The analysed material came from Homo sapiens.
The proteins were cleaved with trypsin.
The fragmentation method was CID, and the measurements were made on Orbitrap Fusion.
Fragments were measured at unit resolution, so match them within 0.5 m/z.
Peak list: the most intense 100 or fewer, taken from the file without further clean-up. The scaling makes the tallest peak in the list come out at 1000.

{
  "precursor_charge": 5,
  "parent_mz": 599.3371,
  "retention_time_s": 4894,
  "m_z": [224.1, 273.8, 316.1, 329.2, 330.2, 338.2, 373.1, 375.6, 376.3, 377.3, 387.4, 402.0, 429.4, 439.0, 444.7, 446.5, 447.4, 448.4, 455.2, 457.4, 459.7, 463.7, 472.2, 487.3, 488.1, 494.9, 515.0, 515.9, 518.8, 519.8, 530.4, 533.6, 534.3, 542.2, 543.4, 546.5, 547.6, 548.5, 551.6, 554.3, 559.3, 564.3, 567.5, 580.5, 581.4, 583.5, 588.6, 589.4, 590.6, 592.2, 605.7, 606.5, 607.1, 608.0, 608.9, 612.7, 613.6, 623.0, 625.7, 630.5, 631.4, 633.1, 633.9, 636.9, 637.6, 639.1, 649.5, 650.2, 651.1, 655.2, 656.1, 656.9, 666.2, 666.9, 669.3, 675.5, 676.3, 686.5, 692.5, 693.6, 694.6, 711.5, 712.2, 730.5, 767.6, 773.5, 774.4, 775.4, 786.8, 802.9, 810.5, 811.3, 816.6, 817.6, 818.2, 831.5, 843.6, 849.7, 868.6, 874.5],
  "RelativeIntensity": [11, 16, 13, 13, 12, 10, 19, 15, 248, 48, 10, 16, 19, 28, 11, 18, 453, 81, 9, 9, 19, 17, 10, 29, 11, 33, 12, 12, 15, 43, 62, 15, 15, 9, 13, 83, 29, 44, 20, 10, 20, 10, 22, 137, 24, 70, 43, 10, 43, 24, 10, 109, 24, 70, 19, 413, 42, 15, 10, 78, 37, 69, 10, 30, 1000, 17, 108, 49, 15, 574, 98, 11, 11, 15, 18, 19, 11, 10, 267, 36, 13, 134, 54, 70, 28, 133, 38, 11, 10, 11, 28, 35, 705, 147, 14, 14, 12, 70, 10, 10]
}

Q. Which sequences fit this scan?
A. (tmt)-GK(tmt)EGSALTEGAK(tmt)EEGGEEVAK(tmt)
Posterior probability: 99%

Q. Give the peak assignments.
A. 376.3 -> y1+, 377.3 -> y1+ 13C, 447.4 -> y2+, 448.4 -> y2+ 13C, 546.5 -> y3+, 547.6 -> y3+ 13C, 606.5 -> b12+++, 649.5 -> b13+++, 692.5 -> b14+++, 711.5 -> b15+++, 773.5 -> b3+, 774.4 -> b3+ 13C, 816.6 -> b18+++

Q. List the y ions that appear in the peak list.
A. y1, y2 and y3.

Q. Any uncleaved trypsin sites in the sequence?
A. 2, on the C-terminal side of K2 and K12.

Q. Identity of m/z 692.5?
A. m/z 692.5 is due to b14+++, that is, the first 14 residues (GKEGSALTEGAKEE), charge 3+.